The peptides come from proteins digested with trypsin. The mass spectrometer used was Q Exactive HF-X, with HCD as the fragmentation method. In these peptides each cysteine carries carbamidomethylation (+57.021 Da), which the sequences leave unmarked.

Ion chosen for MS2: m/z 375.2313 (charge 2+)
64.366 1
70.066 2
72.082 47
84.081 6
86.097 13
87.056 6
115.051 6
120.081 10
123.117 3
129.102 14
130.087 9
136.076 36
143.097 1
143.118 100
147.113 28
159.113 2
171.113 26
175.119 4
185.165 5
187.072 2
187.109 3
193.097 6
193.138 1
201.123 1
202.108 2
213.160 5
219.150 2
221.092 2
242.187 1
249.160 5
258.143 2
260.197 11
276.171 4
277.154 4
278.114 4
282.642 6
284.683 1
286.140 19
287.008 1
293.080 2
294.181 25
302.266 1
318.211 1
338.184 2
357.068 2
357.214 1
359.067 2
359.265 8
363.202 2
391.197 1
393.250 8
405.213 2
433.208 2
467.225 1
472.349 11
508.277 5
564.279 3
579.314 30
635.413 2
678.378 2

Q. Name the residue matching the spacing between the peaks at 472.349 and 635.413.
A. The spacing comes out at 163.064. That corresponds to tyrosine (Y), residue mass 163.063.

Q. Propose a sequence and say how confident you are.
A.
#1 GGYIVIK, probability 0.99

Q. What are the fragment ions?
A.
72.082 → imm. V
84.081 → imm. K-17
86.097 → imm. L/I
87.056 → a2
115.051 → b2
129.102 → y1-18
130.087 → y1-17
136.076 → imm. Y
147.113 → y1
242.187 → y2-18
260.197 → y2
278.114 → b3
318.211 → y5(2+)
359.265 → y3
363.202 → a4
391.197 → b4
472.349 → y4
635.413 → y5
Probable second peptide in the scan: AVADVFK, 2+, precursor 375.21. Ions: b2 171.113, y2 294.181, y3 393.250, y4 508.277, y5 579.314, y6 678.378